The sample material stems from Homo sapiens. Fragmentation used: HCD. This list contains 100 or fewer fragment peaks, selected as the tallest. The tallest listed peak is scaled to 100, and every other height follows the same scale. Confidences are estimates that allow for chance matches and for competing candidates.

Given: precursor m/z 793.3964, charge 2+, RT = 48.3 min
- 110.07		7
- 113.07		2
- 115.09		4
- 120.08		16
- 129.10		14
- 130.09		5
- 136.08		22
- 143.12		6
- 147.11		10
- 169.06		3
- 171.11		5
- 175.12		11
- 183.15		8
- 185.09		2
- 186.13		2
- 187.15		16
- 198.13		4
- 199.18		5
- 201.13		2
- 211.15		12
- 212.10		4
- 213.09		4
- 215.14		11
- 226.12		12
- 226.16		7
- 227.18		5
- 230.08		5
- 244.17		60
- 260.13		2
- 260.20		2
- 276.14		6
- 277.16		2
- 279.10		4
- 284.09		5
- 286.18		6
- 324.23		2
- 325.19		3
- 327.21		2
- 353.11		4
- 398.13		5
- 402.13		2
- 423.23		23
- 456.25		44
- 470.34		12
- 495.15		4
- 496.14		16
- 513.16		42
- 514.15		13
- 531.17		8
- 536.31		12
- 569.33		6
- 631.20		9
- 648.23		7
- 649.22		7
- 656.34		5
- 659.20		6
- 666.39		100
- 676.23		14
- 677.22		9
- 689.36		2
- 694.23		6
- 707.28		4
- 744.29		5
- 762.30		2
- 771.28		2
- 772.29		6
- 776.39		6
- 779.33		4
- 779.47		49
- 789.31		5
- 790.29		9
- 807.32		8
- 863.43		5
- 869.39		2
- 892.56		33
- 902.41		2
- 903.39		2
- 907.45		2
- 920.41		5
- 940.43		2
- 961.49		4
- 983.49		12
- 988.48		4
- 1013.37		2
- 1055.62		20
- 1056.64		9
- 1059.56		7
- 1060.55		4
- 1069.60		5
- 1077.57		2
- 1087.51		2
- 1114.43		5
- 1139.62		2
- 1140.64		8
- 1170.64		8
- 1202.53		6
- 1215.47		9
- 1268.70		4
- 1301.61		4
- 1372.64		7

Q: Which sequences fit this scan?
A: EGDNDYIIPLPDPK
Est. probability: 99%
Competing matches: none

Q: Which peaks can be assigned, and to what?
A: y(1) (147.11) | y(2) (244.17) | y(4) (456.25) | y(5) (569.33) | y(6) (666.39) | y(7) (779.47) | y(8) (892.56) | y(9) (1055.62) | y(10) (1170.64) | b(5) (531.17) | b(6) (694.23) | b(7) (807.32) | b(8) (920.41) | y(1)-H2O (129.10) | y(1)-NH3 (130.09) | y(2)-H2O (226.16) | b(2)-H2O (169.06) | b(3)-H2O (284.09) | b(4)-H2O (398.13) | b(5)-H2O (513.16) | b(5)-NH3 (514.15) | b(6)-H2O (676.23) | b(6)-NH3 (677.22) | b(7)-H2O (789.31) | b(7)-NH3 (790.29) | b(8)-H2O (902.41) | b(8)-NH3 (903.39) | a(7) (779.33) | internal IP-CO (183.15) | internal PD-CO (185.09) | internal II-CO (199.18) | internal IP (211.15) | internal PD (213.09) | internal II (227.18) | internal DN (230.08) | internal YI (277.16) | internal DY (279.10) | internal IIP (324.23) | internal GDND (402.13) | internal PLPD (423.23) | imm Y (136.08)

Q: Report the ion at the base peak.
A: At m/z 666.39 the ion is y(6), which denotes the last 6 residues (PLPDPK), charge 1+.